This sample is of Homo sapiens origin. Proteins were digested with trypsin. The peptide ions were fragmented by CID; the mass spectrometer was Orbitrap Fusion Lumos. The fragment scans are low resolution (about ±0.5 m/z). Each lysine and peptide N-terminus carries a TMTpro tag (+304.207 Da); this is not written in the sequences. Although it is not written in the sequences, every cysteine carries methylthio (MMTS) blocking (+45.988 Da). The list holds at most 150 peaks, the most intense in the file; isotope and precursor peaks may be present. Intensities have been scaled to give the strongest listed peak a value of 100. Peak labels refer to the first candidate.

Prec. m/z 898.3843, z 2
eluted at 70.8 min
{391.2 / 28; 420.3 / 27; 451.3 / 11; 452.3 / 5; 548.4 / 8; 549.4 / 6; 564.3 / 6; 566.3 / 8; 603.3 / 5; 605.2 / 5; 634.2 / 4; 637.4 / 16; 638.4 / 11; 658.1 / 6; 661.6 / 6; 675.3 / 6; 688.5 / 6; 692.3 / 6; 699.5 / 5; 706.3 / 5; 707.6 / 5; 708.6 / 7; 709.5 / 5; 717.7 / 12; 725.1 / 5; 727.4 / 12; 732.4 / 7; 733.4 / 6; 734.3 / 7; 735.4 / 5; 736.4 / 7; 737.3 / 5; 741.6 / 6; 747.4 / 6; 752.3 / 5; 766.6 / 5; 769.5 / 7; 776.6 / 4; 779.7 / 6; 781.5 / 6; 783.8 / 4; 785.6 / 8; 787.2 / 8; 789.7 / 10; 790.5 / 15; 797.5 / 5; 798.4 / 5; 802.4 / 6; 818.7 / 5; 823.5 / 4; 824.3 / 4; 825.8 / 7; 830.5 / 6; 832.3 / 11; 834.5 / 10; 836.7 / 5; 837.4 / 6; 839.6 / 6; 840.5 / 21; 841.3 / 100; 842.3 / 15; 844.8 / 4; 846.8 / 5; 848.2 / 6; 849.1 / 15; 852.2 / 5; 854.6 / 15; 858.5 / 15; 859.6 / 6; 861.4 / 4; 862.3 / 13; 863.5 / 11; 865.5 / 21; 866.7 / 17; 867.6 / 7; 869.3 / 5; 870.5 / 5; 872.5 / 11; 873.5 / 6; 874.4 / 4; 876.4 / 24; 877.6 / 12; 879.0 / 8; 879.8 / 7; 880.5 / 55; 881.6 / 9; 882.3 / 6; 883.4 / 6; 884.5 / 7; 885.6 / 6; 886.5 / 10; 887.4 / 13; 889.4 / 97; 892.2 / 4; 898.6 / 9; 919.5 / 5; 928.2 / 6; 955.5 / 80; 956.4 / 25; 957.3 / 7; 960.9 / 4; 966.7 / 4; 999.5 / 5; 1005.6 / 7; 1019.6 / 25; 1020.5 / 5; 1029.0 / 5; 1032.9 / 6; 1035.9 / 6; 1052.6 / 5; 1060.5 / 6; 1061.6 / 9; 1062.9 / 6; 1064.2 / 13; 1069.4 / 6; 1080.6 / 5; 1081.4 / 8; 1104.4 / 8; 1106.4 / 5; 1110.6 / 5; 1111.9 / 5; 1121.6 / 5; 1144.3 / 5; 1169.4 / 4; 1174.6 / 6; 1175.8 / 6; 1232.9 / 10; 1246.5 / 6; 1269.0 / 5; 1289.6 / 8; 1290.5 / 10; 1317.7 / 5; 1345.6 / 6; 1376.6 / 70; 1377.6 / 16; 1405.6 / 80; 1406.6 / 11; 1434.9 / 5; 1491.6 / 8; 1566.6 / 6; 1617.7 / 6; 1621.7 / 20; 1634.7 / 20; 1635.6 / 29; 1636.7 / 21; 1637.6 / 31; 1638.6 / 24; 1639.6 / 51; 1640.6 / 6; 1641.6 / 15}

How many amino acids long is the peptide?
Number of residues: 12.

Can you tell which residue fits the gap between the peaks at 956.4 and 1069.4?
The spacing of 113.0 matches leucine or isoleucine (L/I), whose residue mass is 113.1.

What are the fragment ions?
mz,ion
391.2,y3 +SER
692.3,y5 +WD
841.3,y6 +C
956.4,y7 +D
1069.4,y8 +I
1289.6,y10 +GY
1376.6,y11 +S
420.3,b1 +D
564.3,b3 +SG
727.4,b4 +Y
840.5,b5 +I
955.5,b6 +D
1104.4,b7 +C
1290.5,b8 +W
1405.6,b9 +D
1621.7,b11 +SE
675.3,y5-NH3
699.5,a4
889.4,precursor-H2O 2+
842.3,y6 M+1
957.3,y7 M+1
1377.6,y11 M+1
1406.6,b9 M+1

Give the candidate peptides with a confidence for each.
DSGYIDCWDSER
Assignment confidence: 99%